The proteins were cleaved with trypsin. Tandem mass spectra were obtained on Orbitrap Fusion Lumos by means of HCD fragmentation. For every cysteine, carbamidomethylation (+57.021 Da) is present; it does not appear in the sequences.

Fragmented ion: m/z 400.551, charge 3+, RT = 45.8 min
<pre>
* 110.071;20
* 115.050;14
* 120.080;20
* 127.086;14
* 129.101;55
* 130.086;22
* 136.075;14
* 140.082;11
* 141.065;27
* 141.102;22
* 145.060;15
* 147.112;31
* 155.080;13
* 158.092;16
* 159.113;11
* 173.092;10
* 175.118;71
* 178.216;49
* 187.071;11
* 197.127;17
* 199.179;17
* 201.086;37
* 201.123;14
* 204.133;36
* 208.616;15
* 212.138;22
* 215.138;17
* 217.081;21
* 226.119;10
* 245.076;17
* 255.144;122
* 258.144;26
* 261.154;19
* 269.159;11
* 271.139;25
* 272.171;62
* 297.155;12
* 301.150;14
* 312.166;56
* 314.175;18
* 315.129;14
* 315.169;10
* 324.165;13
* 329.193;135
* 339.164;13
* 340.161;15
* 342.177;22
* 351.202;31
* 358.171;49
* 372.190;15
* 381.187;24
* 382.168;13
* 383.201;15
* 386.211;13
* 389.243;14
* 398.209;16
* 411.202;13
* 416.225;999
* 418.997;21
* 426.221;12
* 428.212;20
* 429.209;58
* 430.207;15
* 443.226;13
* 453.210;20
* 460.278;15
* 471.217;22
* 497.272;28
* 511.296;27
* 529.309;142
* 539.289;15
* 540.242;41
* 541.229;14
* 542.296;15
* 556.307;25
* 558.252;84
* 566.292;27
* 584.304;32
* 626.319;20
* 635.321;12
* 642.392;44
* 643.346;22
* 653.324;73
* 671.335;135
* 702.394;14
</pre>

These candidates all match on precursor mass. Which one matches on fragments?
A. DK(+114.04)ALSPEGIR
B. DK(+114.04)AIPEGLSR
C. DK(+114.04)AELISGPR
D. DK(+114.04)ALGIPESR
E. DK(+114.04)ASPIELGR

Best fit: C
Matched ions (b and y): 6 for A, 4 for B, 11 for C, 4 for D and 4 for E.

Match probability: 99%
Marked peaks:
127.086,int(GP-CO)
145.060,int(SG)
155.080,int(GP)
158.092,y1-NH3+
173.092,int(AE-CO)
175.118,y1+
201.086,int(AE)
201.123,int(IS)
208.616,y4++
255.144,y2-NH3+
258.144,int(ISG)
272.171,y2+
312.166,y3-NH3+
329.193,y3+
340.161,b2-H2O+
358.171,b2+
411.202,b3-H2O+
416.225,y4+
429.209,b3+
443.226,int(K(+114.04)AE)
511.296,y5-H2O+
529.309,y5+
540.242,b4-H2O+
541.229,b4-NH3+
556.307,int(K(+114.04)AEL)
558.252,b4+
642.392,y6+
653.324,b5-H2O+
671.335,b5+